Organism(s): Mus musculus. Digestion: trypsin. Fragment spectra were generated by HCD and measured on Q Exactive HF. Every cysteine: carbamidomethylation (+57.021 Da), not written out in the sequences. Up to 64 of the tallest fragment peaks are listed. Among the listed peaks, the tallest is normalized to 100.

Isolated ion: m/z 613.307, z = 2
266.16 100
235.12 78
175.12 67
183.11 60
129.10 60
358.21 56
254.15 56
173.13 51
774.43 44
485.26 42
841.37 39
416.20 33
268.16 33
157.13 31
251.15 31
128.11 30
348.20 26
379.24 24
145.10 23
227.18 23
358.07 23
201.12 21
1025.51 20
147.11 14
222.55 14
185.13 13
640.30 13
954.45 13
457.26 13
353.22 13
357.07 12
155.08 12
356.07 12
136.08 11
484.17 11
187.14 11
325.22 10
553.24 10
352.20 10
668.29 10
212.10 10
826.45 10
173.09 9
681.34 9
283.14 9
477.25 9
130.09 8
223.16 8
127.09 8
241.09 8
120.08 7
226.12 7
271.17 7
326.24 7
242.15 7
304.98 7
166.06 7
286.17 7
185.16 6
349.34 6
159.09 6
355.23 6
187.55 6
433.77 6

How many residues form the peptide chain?
Peptide length = 10 residues.

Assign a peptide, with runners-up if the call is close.
  VTALCWHPNK 99%

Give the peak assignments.
b2-18 at 183.11; y1-18 at 129.10; y3 at 358.21; b3-18 at 254.15; a2 at 173.13; y6 at 841.37; TAL-18 internal at 268.16; b2 at 201.12; y1 at 147.11; y7 at 954.45; CWH internal at 484.17; y5 at 681.34; y4-18 at 477.25; y1-17 at 130.09; TAL internal at 286.17; imm(W) at 159.09

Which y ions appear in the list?
y1, y3, y5, y6 and y7.